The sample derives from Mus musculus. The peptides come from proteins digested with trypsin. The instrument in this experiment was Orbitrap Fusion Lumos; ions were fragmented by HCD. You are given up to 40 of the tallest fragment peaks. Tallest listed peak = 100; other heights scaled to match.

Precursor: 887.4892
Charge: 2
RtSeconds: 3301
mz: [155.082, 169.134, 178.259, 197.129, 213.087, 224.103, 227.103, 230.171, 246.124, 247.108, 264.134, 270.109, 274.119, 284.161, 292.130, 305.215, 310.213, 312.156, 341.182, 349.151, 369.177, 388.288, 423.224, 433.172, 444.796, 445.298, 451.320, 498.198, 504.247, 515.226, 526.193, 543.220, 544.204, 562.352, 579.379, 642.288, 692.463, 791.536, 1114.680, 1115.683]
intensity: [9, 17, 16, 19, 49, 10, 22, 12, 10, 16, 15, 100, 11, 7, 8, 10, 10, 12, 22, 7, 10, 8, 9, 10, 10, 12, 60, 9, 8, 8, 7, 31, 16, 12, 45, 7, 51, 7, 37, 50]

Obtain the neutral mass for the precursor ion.
1772.964 Da; that is (m/z − 1.00728) times 2.

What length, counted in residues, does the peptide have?
A total of 13 residues.

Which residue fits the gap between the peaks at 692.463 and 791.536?
Peak-to-peak difference 99.073; matches valine (V), residue mass 99.068.

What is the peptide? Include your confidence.
QYGPDVPEPVLQK(tmtpro)
How sure: 99%
Close rivals: none

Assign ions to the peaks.
mz,ion
264.134,a(2)
270.109,int(GPD)
274.119,b(2)-H2O
292.130,b(2)
305.215,intact tag
310.213,int(PVL)
312.156,int(PDV)
349.151,b(3)
369.177,int(GPDV)
423.224,int(VPEP)
433.172,int(YGPD)
451.320,y(1)
543.220,b(5)-H2O
544.204,b(5)-NH3
562.352,y(2)-NH3
579.379,y(2)
642.288,b(6)-H2O
692.463,y(3)
791.536,y(4)
1114.680,y(7)
1115.683,y(7) iso1

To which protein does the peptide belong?
von Willebrand factor A domain-containing protein 8 (Vwa8, Q8CC88), residues 941 to 953.

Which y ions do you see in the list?
y1, y2, y3, y4 and y7.